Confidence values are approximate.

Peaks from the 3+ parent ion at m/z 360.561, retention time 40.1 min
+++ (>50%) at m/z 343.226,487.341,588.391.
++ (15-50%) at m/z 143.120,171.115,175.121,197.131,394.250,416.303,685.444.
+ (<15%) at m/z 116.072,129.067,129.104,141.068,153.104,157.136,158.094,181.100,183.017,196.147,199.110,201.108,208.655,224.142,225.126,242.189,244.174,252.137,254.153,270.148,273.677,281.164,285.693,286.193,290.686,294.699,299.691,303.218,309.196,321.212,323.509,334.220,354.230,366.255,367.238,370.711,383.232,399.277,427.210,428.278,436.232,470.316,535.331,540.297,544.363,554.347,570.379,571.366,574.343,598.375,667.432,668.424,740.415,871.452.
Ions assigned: y1 175.121, y2 303.218, y3 416.303, y3(2+) 208.655, y4 487.341, y4(2+) 244.174, y5 588.391, y5(2+) 294.699, y6 685.444, y6(2+) 343.226, y8(2+) 428.278, b2 225.126, y1-NH3 158.094, y2-NH3 286.193, y3-NH3 399.277, y4-NH3 470.316, y5-H2O 570.379, y5-NH3 571.366, y5-H2O(2+) 285.693, y6-H2O 667.432, y6-NH3 668.424, y6-H2O(2+) 334.220, a2 197.131, a3 254.153, internal LG-CO 143.120, internal LG 171.115, internal PT-H2O 181.100, internal PT 199.110, internal LK 242.189, internal PTA-H2O 252.137, internal PTA 270.148, internal LPTA 383.232
Peptide candidates:
- (pyro)-QLGLPTALKR [secure, 99%]
Modified residues: cyclisation to pyroglutamate on the N-terminus; Molecular formula: C49H86N14O13; Calculated mass: 1078.6499 Da; Matched intensity: 77%; Protein: mRNA turnover protein 4 homolog (MRTO4, Q9UKD2); Organism: Homo sapiens; Stretches of unproven order: Q1-L2, G3-L4

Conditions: Sample organism: Homo sapiens. Cleavage enzyme: trypsin. How were the ions fragmented? By HCD.